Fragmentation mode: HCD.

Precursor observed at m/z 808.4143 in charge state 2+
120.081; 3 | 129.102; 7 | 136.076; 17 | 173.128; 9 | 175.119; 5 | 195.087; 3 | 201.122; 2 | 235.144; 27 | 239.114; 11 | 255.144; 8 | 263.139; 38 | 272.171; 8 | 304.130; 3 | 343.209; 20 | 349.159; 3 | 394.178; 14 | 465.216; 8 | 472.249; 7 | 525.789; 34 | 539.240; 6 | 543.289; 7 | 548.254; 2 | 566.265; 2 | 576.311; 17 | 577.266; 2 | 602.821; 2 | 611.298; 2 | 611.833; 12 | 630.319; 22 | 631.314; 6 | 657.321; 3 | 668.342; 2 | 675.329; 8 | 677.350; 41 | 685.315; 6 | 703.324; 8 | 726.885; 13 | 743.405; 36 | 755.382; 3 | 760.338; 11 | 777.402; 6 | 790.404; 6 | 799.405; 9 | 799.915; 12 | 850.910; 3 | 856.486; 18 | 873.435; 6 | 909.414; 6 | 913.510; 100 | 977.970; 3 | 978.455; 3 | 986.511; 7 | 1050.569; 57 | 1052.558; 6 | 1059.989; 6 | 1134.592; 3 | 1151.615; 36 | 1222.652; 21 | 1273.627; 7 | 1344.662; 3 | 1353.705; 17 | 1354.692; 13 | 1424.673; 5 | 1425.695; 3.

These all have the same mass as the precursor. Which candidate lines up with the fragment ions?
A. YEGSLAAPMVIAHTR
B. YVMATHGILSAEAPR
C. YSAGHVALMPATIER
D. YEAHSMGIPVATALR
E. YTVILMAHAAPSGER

The answer is YVMATHGILSAEAPR, option B. b and y ions matched in the spectrum: 2 for A, 28 for B, 3 for C, 2 for D and 2 for E.

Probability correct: 99%
Matched peaks: imm(Y) 136.08, int. LS-CO 173.13, y_1 175.12, int. HG 195.09, int. LS 201.12, a_2 235.14, int. TH 239.11, y_2-NH3 255.14, b_2 263.14, y_2 272.17, int. MAT 304.13, y_3 343.21, b_3 394.18, b_4 465.22, y_4 472.25, y_10++ 525.79, y_5 543.29, b_5-H2O 548.25, b_5 566.27, y_11++ 576.31, y_12-H2O++ 602.82, y_12++ 611.83, y_6 630.32, y_13-H2O++ 668.34, a_6 675.33, y_13++ 677.35, b_6-H2O 685.32, b_6 703.32, y_14++ 726.89, y_7 743.41, b_7 760.34, p-H2O++ 799.41, y_8 856.49, b_8 873.44, y_9 913.51, b_9 986.51, y_10 1050.57, y_11-NH3 1134.59, y_11 1151.62, y_12 1222.65, b_12 1273.63, b_13 1344.66, y_13 1353.71